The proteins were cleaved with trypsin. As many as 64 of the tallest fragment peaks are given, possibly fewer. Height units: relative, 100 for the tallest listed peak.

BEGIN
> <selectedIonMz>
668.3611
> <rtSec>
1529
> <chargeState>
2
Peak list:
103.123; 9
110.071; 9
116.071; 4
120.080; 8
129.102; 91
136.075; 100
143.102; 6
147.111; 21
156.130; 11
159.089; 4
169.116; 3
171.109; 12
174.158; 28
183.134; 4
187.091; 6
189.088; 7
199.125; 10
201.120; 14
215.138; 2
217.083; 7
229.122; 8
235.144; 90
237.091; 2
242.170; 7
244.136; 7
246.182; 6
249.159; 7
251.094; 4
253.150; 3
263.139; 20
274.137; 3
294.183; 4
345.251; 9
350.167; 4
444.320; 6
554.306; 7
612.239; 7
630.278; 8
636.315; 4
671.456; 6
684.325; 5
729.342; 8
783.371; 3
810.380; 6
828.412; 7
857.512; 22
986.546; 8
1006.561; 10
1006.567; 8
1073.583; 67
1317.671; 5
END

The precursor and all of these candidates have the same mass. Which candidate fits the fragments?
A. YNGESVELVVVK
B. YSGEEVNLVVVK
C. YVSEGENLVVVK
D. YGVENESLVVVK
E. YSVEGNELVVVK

Answer: C, YVSEGENLVVVK.

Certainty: very high, 99%
Ions assigned: y1-H2O 129.102; imm. Y 136.075; y1 147.111; int. SE-CO 189.088; int. SE 217.083; a2 235.144; y2 246.182; b2 263.139; y3 345.251; b3 350.167; y4 444.320; y6 671.456; y8 857.512; y9 986.546; y10 1073.583